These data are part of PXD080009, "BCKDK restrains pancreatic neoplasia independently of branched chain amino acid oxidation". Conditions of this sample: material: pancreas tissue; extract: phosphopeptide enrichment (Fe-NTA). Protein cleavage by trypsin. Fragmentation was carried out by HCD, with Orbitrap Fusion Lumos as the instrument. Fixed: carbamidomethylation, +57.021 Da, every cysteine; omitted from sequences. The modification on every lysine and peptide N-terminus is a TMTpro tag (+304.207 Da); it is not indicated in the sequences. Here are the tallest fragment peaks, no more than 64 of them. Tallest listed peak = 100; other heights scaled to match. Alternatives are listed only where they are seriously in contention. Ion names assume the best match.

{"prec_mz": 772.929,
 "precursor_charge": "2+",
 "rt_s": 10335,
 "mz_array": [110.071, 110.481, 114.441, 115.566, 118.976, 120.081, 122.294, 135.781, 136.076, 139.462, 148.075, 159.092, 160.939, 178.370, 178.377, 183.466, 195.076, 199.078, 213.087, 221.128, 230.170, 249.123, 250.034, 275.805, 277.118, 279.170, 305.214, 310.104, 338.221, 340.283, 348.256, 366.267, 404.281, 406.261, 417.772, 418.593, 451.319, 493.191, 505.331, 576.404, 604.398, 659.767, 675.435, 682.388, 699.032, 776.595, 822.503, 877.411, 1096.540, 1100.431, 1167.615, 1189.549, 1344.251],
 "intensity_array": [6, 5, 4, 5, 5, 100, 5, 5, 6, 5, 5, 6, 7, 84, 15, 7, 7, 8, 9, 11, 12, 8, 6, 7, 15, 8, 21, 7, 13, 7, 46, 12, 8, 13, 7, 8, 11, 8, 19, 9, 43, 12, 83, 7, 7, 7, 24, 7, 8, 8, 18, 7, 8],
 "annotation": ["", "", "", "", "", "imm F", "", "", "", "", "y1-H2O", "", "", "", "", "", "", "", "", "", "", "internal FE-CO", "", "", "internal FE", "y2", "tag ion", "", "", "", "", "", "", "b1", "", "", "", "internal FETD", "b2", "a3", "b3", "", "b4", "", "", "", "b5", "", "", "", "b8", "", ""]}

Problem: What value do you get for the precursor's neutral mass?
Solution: Using (m/z − 1.00728) × 2, the mass is 1543.843 Da.

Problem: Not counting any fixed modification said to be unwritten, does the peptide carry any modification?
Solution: No modification to report.

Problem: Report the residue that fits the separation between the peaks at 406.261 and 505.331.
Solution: Observed difference: 99.070. Matching residue: valine (V). Residue mass: 99.068.

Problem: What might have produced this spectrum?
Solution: {"TVVAFETDVLF": 0.99}

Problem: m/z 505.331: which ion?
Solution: The ion at m/z 505.331 is b2, corresponding to the first 2 residues (TV), charge 1+.